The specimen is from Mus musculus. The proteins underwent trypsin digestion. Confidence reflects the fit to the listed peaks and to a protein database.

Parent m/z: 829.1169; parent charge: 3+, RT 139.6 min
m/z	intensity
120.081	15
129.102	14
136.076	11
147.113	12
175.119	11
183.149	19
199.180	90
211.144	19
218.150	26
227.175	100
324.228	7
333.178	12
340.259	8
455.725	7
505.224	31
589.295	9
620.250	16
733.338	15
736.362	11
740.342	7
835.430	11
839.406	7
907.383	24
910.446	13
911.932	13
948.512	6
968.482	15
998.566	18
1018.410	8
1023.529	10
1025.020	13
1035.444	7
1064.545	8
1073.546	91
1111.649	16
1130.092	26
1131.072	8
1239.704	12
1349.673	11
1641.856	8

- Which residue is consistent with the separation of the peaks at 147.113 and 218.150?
  A residue mass of 71.037, that of alanine (A), matches the observed gap of 71.037.

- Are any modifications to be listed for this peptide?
  Yes, namely propionamide on C14.

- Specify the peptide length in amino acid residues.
  Residues: 21.

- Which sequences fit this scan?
  - LILPLIFRELELQC(pam)LDGDDAK - probable

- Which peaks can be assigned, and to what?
  imm F 120.081, y1-H2O 129.102, y1 147.113, int LP-CO 183.149, a2 199.180, int LP 211.144, y2 218.150, b2 227.175, int ILP 324.228, y3 333.178, b3 340.259, y5 505.224, y6 620.250, y7 733.338, y8 907.383, y15++ 911.932, y16++ 968.482, y9-NH3 1018.410, y17++ 1025.020, y9 1035.444, y18-H2O++ 1064.545, y18++ 1073.546, y19++ 1130.092